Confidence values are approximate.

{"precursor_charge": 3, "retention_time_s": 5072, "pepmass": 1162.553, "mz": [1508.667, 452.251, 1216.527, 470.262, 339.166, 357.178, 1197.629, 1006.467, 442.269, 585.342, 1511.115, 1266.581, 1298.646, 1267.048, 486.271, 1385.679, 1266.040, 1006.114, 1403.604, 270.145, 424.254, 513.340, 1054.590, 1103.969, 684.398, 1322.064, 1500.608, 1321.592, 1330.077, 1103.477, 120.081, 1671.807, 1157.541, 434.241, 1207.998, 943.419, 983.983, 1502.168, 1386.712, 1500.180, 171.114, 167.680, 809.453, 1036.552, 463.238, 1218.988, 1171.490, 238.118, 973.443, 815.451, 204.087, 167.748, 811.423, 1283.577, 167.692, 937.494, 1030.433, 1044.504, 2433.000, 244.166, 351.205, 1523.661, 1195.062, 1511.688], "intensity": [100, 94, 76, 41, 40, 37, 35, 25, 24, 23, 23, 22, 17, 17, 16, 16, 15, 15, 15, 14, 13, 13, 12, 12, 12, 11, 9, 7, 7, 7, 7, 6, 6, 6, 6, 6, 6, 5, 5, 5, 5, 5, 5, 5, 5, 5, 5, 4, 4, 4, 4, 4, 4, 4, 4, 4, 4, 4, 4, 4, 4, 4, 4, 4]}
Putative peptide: TPASIPLFQVPEPVTSC(+57.02)EAYEEDRETFMNK (confidence 0.90)
Mods: carbamidomethylation on C17
Intensity explained: 62%
Cleavages seen: 9 of 29
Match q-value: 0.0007
Protein match: Alpha-fetoprotein (AFP, P02771)
Species: Homo sapiens
Order not fixed by the main ion series: T1-A3, P6-L7, P11-E12, P13-D23, R24-K30
Fragment assignments:
  463.238 y7++
  1103.477 y18++
  1216.527 y20++
  1266.040 y21++
  1330.077 y22++
  1403.604 y23++
  1508.667 y25++
  270.145 b3+
  357.178 b4+
  470.262 b5+
  1054.590 b10+
  1207.998 y20-NH3++
  1321.592 y22-NH3++
  1500.180 y25-NH3++
  339.166 b4-H2O+
  452.251 b5-H2O+
  809.453 b8-H2O+
  171.114 a2+
  442.269 a5+
  486.271 int. PLFQ
  585.342 int. PLFQV
  120.081 imm F
  1103.969 y18++ iso1

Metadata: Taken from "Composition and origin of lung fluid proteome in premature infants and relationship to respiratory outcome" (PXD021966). organism=Homo sapiens. The protein sample was treated with trypsin for digestion. Measured on Q Exactive (HCD).